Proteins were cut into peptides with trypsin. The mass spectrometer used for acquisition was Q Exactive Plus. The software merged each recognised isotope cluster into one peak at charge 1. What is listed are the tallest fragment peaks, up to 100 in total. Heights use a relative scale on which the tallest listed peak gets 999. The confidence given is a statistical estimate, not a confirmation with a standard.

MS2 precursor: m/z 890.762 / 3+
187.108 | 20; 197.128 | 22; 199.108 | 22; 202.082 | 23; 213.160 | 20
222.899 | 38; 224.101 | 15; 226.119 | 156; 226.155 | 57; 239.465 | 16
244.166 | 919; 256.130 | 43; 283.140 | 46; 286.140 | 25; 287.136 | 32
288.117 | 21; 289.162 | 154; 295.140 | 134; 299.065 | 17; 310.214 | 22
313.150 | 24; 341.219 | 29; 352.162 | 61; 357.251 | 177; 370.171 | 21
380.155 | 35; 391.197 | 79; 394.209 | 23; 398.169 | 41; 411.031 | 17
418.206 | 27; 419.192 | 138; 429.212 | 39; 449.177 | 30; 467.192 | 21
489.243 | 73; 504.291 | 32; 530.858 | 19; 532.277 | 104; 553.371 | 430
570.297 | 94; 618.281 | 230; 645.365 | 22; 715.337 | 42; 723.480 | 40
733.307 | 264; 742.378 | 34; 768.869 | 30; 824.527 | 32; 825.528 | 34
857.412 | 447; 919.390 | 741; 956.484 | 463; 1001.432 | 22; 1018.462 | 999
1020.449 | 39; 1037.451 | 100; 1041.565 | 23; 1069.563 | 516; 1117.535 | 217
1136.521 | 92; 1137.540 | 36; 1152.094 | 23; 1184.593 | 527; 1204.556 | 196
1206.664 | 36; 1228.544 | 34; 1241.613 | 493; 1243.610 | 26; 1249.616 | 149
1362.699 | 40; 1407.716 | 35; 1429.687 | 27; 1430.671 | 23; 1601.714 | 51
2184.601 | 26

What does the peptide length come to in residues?
Length: 24 residues.

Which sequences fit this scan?
RGQEVTADVIDGPQSVVWDEAENR [0.99]

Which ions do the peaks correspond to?
internal SV: 187.108
internal VI: 213.160
internal PQ: 226.119
internal GPQ: 283.140
internal ADV: 286.140
internal TAD: 288.117
y2: 289.162
internal PQS-H2O: 295.140
internal PQS: 313.150
internal GPQS: 370.171
internal DGPQ: 398.169
y3: 418.206
b8^2: 429.212
y4: 489.243
b5: 570.297
y5: 618.281
y12^2: 715.337
y6: 733.307
b7: 742.378
b15-NH3^2: 768.869
b8: 857.412
y7: 919.390
b9: 956.484
y8-NH3: 1001.432
y8: 1018.462
a10: 1041.565
b10: 1069.563
y9: 1117.535
b11: 1184.593
y10: 1204.556
b12: 1241.613
y12: 1429.687
y14: 1601.714

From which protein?
Ornithine carbamoyltransferase (argF, A0A060HP68), residues 281 to 304.

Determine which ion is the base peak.
It is y8 at m/z 1018.462: the last 8 residues (VWDEAENR), charge 1+.